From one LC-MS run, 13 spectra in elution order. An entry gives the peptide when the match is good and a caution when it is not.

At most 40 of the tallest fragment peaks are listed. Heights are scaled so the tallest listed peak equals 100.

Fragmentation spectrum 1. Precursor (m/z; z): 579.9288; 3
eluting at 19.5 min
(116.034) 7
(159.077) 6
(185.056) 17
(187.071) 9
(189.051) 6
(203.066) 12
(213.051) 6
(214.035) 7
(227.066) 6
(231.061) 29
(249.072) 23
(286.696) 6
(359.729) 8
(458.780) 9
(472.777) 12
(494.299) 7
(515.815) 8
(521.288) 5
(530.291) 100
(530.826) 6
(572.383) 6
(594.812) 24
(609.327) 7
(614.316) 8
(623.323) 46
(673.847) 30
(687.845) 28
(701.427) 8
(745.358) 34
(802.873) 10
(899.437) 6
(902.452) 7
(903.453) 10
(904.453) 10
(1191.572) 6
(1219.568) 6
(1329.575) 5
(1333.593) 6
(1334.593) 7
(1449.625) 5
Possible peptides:
1) (+304.21)-KREPEDEGEDDD (prob. 0.95)
Formula: C63[13C]7H109N17[15N]2O32
Organism: Homo sapiens
Peak annotations:
ion	m/z
b6²⁺	530.29
b8²⁺	623.32
b10²⁺	745.36
y2-H2O	231.06
b9²⁺	687.85
b7²⁺	594.81
y2	249.07
b5²⁺	472.78
b11²⁺	802.87
int(EG)	187.07
b3-NH3	701.43
b8-H2O²⁺	614.32
b3²⁺	359.73
y1-H2O	116.03
b2-NH3	572.38
int(EG-CO)	159.08
b2-NH3²⁺	286.70
b6-H2O²⁺	521.29

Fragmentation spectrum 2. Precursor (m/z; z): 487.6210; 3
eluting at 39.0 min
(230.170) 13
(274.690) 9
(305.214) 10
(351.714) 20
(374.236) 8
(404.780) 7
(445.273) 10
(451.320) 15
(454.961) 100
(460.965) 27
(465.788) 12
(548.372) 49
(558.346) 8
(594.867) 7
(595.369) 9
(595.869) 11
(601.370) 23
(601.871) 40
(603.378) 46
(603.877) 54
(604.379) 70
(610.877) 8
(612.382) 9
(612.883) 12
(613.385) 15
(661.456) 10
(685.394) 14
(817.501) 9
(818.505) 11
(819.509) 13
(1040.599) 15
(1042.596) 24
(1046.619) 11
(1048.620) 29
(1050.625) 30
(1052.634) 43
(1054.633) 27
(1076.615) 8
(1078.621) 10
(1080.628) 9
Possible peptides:
1) (+304.21)-S(+79.97)ATRLPK(+304.21) (prob. 0.90)
2) (+304.21)-SAT(+79.97)RLPK(+304.21) (prob. 0.05)
Positional isomers that this scan does not fully resolve.
Formula: C49[13C]14H112N13[15N]4O19P
Peptide ends: one end was not made by the enzyme
Peak annotations (top candidate):
ion	m/z
precursor-H3PO4³⁺	454.96
y2	548.37
b4-H3PO4²⁺	351.71
y1	451.32
cleaved tag	305.21
y3	661.46
b2-H3PO4	445.27
y2²⁺	274.69

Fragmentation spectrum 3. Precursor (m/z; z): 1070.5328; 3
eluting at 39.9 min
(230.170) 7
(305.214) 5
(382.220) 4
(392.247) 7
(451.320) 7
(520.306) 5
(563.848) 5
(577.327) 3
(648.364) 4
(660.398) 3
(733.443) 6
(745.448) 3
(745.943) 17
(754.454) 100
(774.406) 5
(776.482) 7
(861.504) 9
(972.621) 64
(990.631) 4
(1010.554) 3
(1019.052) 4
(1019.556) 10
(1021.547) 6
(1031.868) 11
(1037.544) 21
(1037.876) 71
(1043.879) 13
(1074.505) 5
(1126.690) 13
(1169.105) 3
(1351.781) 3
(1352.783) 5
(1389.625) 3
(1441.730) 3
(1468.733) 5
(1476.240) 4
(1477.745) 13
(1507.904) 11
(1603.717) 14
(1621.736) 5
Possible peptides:
1) (+304.21)-SQGAGS(+79.97)GQDEADVDPQRPPRPEVK(+304.21) picked at isotope +1 (prob. 0.90)
Formula: C119[13C]14H217N36[15N]4O49P
Organism: Homo sapiens
Peak annotations:
ion	m/z
y10²⁺	754.45
precursor-H3PO4³⁺ 13C	1037.88
precursor-H3PO4³⁺	1037.54
y10-NH3²⁺	745.94
b14-H3PO4	1603.72
y7	1126.69
y10	1507.90
y15²⁺ 13C	1019.56
y12²⁺	861.50
y1	451.32
b1	392.25
y4	776.48
b2	520.31
b9-H3PO4	1074.51
cleaved tag	305.21
b6-H3PO4	774.41
y7²⁺	563.85
y15²⁺	1019.05
b4	648.36
int(PQR)	382.22
b12-H3PO4	1389.63
y10-H2O²⁺	745.45
b3	577.33
y18²⁺	1169.11

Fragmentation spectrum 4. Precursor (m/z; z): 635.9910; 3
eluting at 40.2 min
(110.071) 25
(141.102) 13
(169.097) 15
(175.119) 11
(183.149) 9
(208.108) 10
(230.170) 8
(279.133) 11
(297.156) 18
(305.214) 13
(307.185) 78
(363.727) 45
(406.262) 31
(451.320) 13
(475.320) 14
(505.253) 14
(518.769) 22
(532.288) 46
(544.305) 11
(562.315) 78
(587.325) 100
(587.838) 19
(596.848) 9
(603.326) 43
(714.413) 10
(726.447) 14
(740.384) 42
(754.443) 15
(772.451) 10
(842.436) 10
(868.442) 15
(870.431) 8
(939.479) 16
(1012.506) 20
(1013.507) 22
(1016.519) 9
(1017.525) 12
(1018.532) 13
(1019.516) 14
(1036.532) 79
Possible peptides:
1) (+304.21)-TSS(+79.97)PIPAQHAPRPY (prob. 0.65)
2) (+304.21)-TS(+79.97)SPIPAQHAPRPY (prob. 0.30)
Positional isomers that this scan does not fully resolve.
Organism: Homo sapiens
Peak annotations (top candidate):
ion	m/z
y9	1036.53
b3-H3PO4	562.32
y4	532.29
y5	603.33
y6	740.38
b1	406.26
H immonium	110.07
y9²⁺	518.77
int(PAQ)	297.16
y8	939.48
y7	868.44
int(PA)	169.10
int(PAQHA)	505.25
int(PA-CO)	141.10
cleaved tag	305.21
y2	279.13
b5-H3PO4	772.45
a5	842.44
b5	870.43

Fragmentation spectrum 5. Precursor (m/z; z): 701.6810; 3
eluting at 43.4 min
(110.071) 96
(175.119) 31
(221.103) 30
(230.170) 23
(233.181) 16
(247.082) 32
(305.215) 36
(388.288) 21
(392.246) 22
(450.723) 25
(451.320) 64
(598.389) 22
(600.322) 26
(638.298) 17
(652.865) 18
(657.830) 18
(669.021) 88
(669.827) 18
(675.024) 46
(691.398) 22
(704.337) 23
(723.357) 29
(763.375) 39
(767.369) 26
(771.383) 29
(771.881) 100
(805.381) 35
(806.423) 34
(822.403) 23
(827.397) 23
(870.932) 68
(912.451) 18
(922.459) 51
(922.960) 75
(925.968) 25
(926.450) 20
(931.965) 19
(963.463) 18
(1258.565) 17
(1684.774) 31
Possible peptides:
1) (+304.21)-SLADDSSSRDS(+79.97)FK(+304.21) (prob. 0.90)
Formula: C73[13C]14H142N19[15N]4O34P
Organism: Homo sapiens
Peptide ends: one end was not made by the enzyme
Peak annotations:
ion	m/z
precursor-H3PO4³⁺	669.02
y1	451.32
cleaved tag	305.22
b5	806.42
y8-H3PO4²⁺	600.32
b11-H3PO4²⁺	704.34
y2	598.39
b1	392.25
b4	691.40
b10²⁺	669.83
y9-H3PO4²⁺	657.83

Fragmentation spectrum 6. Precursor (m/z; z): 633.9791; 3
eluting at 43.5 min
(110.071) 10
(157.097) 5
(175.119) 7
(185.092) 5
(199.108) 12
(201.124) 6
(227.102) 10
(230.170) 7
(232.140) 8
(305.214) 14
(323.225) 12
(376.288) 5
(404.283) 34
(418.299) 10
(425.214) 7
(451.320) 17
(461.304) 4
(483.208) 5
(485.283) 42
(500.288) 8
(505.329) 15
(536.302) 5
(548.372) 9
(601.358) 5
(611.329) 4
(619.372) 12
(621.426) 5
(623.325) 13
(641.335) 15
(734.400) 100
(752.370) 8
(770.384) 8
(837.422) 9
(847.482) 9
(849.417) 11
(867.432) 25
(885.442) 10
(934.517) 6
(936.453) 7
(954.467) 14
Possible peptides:
1) (+304.21)-VTNDISPESS(+79.97)PGVGR picked at isotope +1 (prob. 0.85)
2) (+304.21)-VTNDISPES(+79.97)SPGVGR picked at isotope +1 (prob. 0.10)
Positional isomers that this scan does not fully resolve.
Formula: C70[13C]7H129N20[15N]2O31P
Organism: Homo sapiens
Peak annotations (top candidate):
ion	m/z
b4	734.40
y5	485.28
b1	404.28
y9-H3PO4	867.43
y7-H3PO4	641.34
b2	505.33
cleaved tag	305.21
y10-H3PO4	954.47
b3	619.37
int(PE-CO)	199.11
int(PE)	227.10
b5	847.48
y2	232.14
y8-H3PO4	770.38
y1	175.12
int(IS)	201.12
b6	934.52
y9²⁺	483.21
a1	376.29
b3-H2O	601.36
int(GV)	157.10
int(SP)	185.09

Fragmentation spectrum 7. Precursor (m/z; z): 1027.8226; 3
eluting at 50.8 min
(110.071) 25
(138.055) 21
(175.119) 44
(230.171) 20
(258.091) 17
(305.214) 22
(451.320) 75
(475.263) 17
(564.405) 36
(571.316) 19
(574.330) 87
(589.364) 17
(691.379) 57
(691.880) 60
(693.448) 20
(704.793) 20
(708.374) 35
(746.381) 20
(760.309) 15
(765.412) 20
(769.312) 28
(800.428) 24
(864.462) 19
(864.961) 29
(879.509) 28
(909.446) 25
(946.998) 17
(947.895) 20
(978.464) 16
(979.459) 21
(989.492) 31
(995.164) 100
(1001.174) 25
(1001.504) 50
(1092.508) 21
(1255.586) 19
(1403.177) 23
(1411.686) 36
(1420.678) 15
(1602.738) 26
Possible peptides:
1) (+304.21)-NGLHRPVSTDFAQYNS(+79.97)YGDVSGGVR picked at isotope +1 (prob. 0.85)
Formula: C124[13C]7H200N37[15N]2O45P
Organism: Homo sapiens
Peak annotations:
ion	m/z
y6	574.33
b10²⁺ 13C	691.88
b10²⁺	691.38
y1	175.12
b13²⁺ 13C	864.96
y9	909.45
H immonium	110.07
b12²⁺	800.43
cleaved tag	305.21
y11-H3PO4	1092.51
y10-H3PO4 13C	979.46
y8	746.38
b13²⁺	864.46
b3	589.36
y5	475.26
y10-H3PO4	978.46

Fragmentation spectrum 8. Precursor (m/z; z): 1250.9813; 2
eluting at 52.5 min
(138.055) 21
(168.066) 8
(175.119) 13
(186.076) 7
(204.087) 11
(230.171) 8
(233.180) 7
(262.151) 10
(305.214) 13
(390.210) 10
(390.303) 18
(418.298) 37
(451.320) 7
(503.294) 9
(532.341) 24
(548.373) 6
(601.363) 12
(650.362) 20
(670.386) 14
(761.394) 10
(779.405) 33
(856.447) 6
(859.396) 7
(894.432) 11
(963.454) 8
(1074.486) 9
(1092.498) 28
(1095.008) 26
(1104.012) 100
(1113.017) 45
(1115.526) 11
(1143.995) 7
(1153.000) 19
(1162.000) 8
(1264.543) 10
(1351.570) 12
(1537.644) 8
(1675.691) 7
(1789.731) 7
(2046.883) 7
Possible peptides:
1) (+304.21)-INS(+79.97)S(+79.97)GESGDES(+79.97)DEFLQSR (prob. 0.98)
Formula: C86[13C]7H149N24[15N]2O48P3
Organism: Homo sapiens
Peak annotations:
ion	m/z
b1	418.30
y6	779.41
y9-H3PO4	1092.50
b2	532.34
y5	650.36
a1	390.30
y1	175.12
cleaved tag	305.21
b3-H3PO4	601.36
y12-H3PO4	1351.57
y7	894.43
y11-H3PO4	1264.54
y2	262.15
y3	390.21
y6-H2O	761.39
y4	503.29
y8-H3PO4	963.45
y14-H3PO4	1537.64

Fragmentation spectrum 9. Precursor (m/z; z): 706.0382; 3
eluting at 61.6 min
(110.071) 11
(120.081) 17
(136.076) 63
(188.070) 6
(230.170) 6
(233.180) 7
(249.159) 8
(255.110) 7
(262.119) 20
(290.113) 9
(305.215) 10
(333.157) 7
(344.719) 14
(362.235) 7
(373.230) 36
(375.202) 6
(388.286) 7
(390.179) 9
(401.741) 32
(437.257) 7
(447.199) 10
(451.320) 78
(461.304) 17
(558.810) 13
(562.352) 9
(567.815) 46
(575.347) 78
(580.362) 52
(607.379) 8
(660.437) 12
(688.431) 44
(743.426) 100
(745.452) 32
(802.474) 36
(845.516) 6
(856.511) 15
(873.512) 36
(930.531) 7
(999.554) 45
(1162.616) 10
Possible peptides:
1) (+304.21)-GVNIGGAGS(+79.97)YIYEK(+304.21) (prob. 0.98)
Formula: C80[13C]14H149N18[15N]4O30P
Organism: Homo sapiens
Peak annotations:
ion	m/z
y3	743.43
b3	575.35
y1	451.32
Y immonium	136.08
y2	580.36
b9-H3PO4	999.55
b4	688.43
b7	873.51
b6	802.47
b5	745.45
b2	461.30
y4	856.51
a4	660.44
cleaved tag	305.22
b10-H3PO4	1162.62
y2-H2O	562.35
b8	930.53
b1	362.24
a7	845.52

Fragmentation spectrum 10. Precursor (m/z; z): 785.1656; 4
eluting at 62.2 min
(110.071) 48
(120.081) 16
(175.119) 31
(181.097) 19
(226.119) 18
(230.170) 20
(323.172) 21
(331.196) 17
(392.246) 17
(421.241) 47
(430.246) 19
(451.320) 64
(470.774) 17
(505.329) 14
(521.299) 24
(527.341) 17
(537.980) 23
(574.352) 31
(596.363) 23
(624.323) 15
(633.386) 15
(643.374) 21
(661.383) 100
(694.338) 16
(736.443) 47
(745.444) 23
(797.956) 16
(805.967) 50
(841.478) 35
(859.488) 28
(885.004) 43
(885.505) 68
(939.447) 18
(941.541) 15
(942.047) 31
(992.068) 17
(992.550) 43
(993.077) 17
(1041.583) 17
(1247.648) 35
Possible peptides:
1) (+304.21)-SLS(+79.97)SPTVTLSAPLEGAK(+304.21)DS(+79.97)PVRR picked at isotope +1 (prob. 0.55)
2) (+304.21)-SLSS(+79.97)PTVTLSAPLEGAK(+304.21)DS(+79.97)PVRR picked at isotope +1 (prob. 0.40)
Positional isomers that this scan does not fully resolve.
Organism: Homo sapiens
Peak annotations (top candidate):
ion	m/z
b4-H3PO4	661.38
y14-H3PO4²⁺ 13C	885.51
y12-H3PO4²⁺	805.97
y14-H3PO4²⁺	885.00
y13-H3PO4²⁺	841.48
b3-H3PO4	574.35
y15-H3PO4²⁺ 13C	942.05
y1	175.12
b6-H3PO4	859.49
y5-H3PO4	596.36
b6-H2O	939.45
y4	527.34
b1	392.25
y16-H3PO4²⁺	992.07
y5	694.34
y15-H3PO4²⁺	941.54
b2	505.33

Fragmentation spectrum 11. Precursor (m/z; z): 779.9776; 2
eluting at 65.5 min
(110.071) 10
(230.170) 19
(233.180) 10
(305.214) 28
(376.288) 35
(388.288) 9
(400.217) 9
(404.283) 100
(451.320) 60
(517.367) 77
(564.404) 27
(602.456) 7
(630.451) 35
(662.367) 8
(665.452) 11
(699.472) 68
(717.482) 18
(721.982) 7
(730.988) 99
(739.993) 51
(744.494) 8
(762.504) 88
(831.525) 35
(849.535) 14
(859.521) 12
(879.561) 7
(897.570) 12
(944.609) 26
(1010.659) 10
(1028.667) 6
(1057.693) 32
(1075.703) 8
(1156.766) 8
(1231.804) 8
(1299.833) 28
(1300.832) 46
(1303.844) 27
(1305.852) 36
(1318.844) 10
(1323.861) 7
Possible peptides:
1) (+304.21)-VLIS(+79.97)PTLK(+304.21) (prob. 0.99)
Formula: C57[13C]14H126N11[15N]4O20P
Organism: Homo sapiens
Peptide ends: one end was not made by the enzyme
Peak annotations:
ion	m/z
b1	404.28
precursor-H3PO4²⁺	730.99
y4	762.50
b2	517.37
b4-H3PO4	699.47
y1	451.32
b3	630.45
y5-H3PO4	831.53
a1	376.29
y7-H3PO4	1057.69
cleaved tag	305.21
y2	564.40
y6-H3PO4	944.61
b6-H3PO4	897.57
y3	665.45
b7-H3PO4	1010.66
y4-H2O	744.49
a3	602.46

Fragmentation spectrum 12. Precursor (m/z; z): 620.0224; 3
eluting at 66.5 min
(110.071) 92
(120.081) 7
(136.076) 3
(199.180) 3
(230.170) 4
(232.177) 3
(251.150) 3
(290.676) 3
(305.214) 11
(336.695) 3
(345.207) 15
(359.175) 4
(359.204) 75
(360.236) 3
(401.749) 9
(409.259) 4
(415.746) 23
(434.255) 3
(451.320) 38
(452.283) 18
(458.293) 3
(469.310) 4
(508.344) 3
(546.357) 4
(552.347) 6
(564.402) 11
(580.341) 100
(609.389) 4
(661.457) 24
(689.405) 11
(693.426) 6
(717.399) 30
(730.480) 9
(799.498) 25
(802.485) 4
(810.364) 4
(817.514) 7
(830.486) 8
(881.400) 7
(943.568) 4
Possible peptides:
1) (+304.21)-FQHLISS(+79.97)PLK(+304.21) (prob. 0.95)
2) (+304.21)-FQHLIS(+79.97)SPLK(+304.21) (prob. 0.05)
Positional isomers that this scan does not fully resolve.
Formula: C71[13C]14H139N16[15N]4O23P
Organism: Homo sapiens
Peptide ends: one end was not made by the enzyme
Peak annotations (top candidate):
ion	m/z
b2	580.34
H immonium	110.07
b3²⁺	359.20
y1	451.32
b3	717.40
y3	661.46
b4²⁺	415.75
b1	452.28
y2	564.40
cleaved tag	305.21
a3	689.41
y4-H3PO4	730.48
b4	830.49
F immonium	120.08
y5-H3PO4	817.51
a2	552.35
b5	943.57
y5-H3PO4²⁺	409.26
a4	802.49
int(HL)	251.15

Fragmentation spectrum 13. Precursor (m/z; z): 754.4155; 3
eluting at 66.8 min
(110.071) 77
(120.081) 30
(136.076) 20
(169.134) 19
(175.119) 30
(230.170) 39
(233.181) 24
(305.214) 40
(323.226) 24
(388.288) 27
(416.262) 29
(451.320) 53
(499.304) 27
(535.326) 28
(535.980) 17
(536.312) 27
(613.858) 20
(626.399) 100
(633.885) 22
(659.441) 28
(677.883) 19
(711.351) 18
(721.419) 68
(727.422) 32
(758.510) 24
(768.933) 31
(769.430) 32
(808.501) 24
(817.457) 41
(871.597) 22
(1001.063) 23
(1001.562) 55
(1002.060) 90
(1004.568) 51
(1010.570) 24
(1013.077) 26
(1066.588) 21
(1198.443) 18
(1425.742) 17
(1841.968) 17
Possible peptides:
1) (+304.21)-K(+304.21)MEVEELS(+79.97)PLALGR picked at isotope +1 (prob. 0.99)
Formula: C84[13C]14H169N20[15N]4O31PS
Organism: Homo sapiens
Peak annotations:
ion	m/z
y6	626.40
precursor-H3PO4³⁺	721.42
b9-H3PO4²⁺	817.46
cleaved tag	305.21
b8-H3PO4²⁺ 13C	769.43
b8-H3PO4²⁺	768.93
y1	175.12
y4	416.26
b3²⁺	499.30
y8-H3PO4	808.50
y10-H3PO4	1066.59
b6²⁺	677.88
y13-H3PO4	1425.74

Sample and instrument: Source organism: Homo sapiens. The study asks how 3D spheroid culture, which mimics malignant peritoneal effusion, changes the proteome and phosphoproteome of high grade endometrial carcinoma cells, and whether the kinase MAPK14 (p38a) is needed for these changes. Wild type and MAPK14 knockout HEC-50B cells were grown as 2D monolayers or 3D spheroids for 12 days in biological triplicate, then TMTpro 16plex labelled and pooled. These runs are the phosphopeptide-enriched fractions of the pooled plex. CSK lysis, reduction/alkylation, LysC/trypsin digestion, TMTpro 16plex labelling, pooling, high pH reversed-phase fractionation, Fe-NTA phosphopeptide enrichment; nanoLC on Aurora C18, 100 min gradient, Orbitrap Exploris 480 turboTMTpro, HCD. The sample: strain: HEC-50B; material: cells; time: 12 days culture; extract: phosphopeptides (Fe-NTA enrichment); mixed conditions: wild type and MAPK14 knockout, 2D monolayer and 3D spheroid; fraction: 1. The protease used was trypsin. Acquisition: HCD on Orbitrap Exploris 480.